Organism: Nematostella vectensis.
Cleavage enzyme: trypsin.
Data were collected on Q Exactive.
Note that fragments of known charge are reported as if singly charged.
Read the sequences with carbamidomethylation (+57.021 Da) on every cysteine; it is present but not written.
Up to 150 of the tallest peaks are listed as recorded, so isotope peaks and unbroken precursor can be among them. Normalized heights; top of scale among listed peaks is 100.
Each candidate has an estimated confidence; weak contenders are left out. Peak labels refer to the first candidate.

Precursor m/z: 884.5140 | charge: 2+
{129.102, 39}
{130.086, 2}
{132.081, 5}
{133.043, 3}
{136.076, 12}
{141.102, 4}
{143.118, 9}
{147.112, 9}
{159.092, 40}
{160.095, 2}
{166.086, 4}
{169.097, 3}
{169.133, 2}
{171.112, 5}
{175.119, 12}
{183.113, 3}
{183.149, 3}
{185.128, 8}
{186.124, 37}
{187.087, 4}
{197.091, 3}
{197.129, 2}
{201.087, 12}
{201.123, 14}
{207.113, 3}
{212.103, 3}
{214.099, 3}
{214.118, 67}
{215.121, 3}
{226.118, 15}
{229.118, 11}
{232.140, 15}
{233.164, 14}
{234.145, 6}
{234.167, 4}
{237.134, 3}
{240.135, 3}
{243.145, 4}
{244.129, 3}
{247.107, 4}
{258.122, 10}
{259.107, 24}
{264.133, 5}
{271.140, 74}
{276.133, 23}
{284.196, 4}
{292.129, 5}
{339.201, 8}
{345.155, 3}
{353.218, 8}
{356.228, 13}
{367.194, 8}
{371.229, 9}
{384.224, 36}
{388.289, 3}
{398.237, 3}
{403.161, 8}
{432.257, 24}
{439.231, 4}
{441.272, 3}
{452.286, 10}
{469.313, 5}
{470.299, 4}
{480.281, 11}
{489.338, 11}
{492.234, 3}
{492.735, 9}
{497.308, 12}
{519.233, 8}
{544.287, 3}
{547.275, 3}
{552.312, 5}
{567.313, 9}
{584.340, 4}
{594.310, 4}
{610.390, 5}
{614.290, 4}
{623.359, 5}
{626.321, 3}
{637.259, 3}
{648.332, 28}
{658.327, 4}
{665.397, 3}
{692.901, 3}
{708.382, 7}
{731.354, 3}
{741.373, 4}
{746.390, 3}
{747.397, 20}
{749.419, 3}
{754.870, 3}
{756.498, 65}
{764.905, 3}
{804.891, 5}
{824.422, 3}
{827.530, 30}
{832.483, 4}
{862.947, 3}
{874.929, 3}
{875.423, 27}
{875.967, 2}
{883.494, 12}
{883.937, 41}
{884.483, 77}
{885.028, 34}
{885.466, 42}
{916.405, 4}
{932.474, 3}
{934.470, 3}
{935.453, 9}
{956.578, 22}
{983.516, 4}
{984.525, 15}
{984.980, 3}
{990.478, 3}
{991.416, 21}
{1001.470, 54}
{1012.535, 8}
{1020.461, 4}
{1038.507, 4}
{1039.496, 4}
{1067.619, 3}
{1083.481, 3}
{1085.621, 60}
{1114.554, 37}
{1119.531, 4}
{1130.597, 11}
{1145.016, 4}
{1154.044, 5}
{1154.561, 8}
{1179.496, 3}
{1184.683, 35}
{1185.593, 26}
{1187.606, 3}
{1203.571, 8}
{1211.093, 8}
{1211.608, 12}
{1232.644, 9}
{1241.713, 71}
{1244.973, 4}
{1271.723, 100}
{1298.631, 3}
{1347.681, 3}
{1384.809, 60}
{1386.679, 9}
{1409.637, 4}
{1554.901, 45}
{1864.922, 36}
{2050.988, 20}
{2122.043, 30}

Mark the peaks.
129.10 -> y1-18, 130.09 -> y1-17, 141.10 -> internal AP-28, 143.12 -> internal GL-28, 147.11 -> y1, 169.10 -> internal AP, 171.11 -> internal GL, 183.11 -> internal LS-18, 186.12 -> a2, 197.09 -> b2-17, 201.09 -> internal EA, 201.12 -> internal LS, 214.12 -> b2, 215.12 -> b2+i, 226.12 -> internal APG, 229.12 -> internal VE, 243.15 -> a3, 271.14 -> b3, 284.20 -> internal GLL, 339.20 -> internal APGL, 356.23 -> a4, 367.19 -> b4-17, 371.23 -> internal GLLS, 384.22 -> b4, 388.29 -> y3, 469.31 -> a5, 480.28 -> b5-17, 489.34 -> y4, 497.31 -> b5, 567.31 -> b6-17, 584.34 -> b6, 610.39 -> internal PGLTLK, 665.40 -> b7-18, 692.90 -> y13^2, 756.50 -> y7, 827.53 -> y8, 956.58 -> y9, 1012.54 -> b10, 1067.62 -> y10-18, 1085.62 -> y10, 1184.68 -> y11, 1271.72 -> y12, 1384.81 -> y13, 1554.90 -> y15

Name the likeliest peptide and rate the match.
NVGLLSVEEAPGLTLKK - 99%

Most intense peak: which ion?
m/z 1271.723 is assigned as y12, that is, the last 12 residues (SVEEAPGLTLKK), charge 1+.

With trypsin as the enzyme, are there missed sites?
1 altogether: after K16.